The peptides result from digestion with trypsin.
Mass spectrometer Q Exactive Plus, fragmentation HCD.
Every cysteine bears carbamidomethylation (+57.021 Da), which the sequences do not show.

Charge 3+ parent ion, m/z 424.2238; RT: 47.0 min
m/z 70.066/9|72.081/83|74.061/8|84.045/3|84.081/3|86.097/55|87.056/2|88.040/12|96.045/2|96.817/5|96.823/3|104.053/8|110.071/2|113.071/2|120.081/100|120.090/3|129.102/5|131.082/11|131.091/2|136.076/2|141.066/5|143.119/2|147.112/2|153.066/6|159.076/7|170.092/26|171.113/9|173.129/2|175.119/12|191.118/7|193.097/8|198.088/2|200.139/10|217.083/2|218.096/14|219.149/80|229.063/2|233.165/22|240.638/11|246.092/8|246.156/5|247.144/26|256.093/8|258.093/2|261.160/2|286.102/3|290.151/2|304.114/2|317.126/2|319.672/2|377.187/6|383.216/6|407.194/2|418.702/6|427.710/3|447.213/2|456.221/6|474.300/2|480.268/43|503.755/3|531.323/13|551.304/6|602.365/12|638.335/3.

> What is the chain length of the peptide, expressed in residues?
Residues: 12.

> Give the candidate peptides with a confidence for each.
- VFLGTDSAPHAR, probability 99%

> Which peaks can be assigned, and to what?
175.119: y1+ +R | 246.156: y2+ +A | 383.216: y3+ +H | 480.268: y4+ +P | 240.638: y4++ | 551.304: y5+ +A | 638.335: y6+ +S | 319.672: y6++ | 377.187: y7++ +D | 427.710: y8++ +T | 456.221: y9++ +G | 247.144: b2+ +VF | 418.702: y8-H2O++ | 447.213: y9-H2O++ | 503.755: y10-H2O++ | 219.149: a2+ | 131.082: int GT-CO | 141.066: int GT-H2O | 143.119: int LG-CO | 159.076: int GT | 171.113: int LG | 217.083: int TD | 233.165: int FL-CO | 261.160: int FL | 286.102: int TDS-H2O | 304.114: int TDS | 70.066: immonium P | 72.081: immonium V | 74.061: immonium T | 86.097: immonium L/I | 88.040: immonium D | 110.071: immonium H | 120.081: immonium F
Likely interfering peptide: NMAGSLVR/2 at m/z 424.23, with 246.092: b2+ | 317.126: b3+ | 474.300: y4+ | 531.323: y5+ | 602.365: y6+